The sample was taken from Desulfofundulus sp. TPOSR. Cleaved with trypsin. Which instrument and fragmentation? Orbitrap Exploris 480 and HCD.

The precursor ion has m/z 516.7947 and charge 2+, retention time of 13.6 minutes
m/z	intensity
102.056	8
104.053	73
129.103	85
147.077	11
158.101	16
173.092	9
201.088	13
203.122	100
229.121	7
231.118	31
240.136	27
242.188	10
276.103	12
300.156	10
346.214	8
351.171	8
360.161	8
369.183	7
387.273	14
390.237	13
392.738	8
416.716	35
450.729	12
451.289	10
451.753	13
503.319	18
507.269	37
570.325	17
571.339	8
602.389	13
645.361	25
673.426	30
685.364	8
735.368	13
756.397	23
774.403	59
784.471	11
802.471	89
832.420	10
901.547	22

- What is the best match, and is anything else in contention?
  MVEAVLKDK
Certainty: 99%
Also possible: none

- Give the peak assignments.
  a2 = 203.12 | y7 = 802.47 | y1-H2O = 129.10 | Imm-M = 104.05 | b2 = 231.12 | y6 = 673.43 | y8 = 901.55 | y4 = 503.32 | y5 = 602.39 | y3 = 390.24 | int EA = 201.09 | int LK = 242.19 | int VEA = 300.16 | int EA-CO = 173.09 | b3 = 360.16 | Imm-E = 102.06 | y7-H2O 2+ = 392.74 | int VE = 229.12

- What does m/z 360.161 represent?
  Assignment for m/z 360.161: b3, i.e. the first 3 residues (MVE), charge 1+.

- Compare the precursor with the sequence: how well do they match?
  Calc. m/z 516.7915, error +6.1 ppm.

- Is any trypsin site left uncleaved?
  The count is 1, after K7.

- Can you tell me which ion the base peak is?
  At m/z 203.122 the ion is a2, which denotes the first 2 residues (MV), charge 1+, minus CO.